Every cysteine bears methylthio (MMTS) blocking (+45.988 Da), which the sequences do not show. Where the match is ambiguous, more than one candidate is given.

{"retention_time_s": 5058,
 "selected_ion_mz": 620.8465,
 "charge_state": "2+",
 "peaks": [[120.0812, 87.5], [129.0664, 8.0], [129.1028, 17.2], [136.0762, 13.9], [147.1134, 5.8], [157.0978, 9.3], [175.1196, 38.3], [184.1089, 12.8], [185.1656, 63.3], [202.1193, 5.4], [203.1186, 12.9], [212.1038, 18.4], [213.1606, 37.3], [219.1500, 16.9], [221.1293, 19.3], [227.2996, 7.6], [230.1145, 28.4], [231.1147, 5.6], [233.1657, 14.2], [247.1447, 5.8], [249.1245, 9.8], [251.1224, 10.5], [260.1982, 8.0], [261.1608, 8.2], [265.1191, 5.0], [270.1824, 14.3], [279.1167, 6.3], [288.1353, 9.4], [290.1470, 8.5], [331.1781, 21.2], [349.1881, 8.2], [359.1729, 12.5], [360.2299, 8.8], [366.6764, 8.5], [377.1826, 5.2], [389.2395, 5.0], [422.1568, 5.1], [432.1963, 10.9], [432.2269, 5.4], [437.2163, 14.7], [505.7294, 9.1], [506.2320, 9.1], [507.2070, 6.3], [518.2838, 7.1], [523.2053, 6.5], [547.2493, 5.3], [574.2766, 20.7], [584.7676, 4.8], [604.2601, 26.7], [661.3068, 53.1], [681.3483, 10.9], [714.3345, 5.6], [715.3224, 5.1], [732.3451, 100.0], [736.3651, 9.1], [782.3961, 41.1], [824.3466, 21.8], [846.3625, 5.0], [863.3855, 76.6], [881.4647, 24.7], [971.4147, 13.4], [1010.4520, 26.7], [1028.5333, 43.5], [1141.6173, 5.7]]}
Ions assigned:
* 120.0812 = immonium F
* 129.1028 = y1-H2O
* 136.0762 = immonium Y
* 147.1134 = y1
* 185.1656 = a2
* 213.1606 = b2
* 260.1982 = y2
* 360.2299 = b3
* 389.2395 = y3
* 422.1568 = internal YEE
* 432.2269 = y7-H2O++
* 518.2838 = y4
* 523.2053 = internal TYEE
* 681.3483 = y5
* 782.3961 = y6
* 881.4647 = y7
* 1028.5333 = y8
* 1141.6173 = y9
Proposed sequence: VLFVTYEELK
Estimated probability: 0.99
Modified residues: none; Formula: C60H93N11O17; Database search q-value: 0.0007; Observed mass: 1239.678 Da; Order taken from the database: none

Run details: The specimen is from Arabidopsis thaliana. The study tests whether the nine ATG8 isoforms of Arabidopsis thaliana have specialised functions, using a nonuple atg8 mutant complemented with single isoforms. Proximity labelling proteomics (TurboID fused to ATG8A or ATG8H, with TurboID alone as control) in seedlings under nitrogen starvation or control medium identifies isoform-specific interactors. Experimental condition: strain: Col-0; material: seedlings, 7-day-old; extract: streptavidin pull-down of biotinylated proteins, on-bead trypsin digest. Proteins were cut into peptides with trypsin. Instrument: Orbitrap Exploris 480, HCD.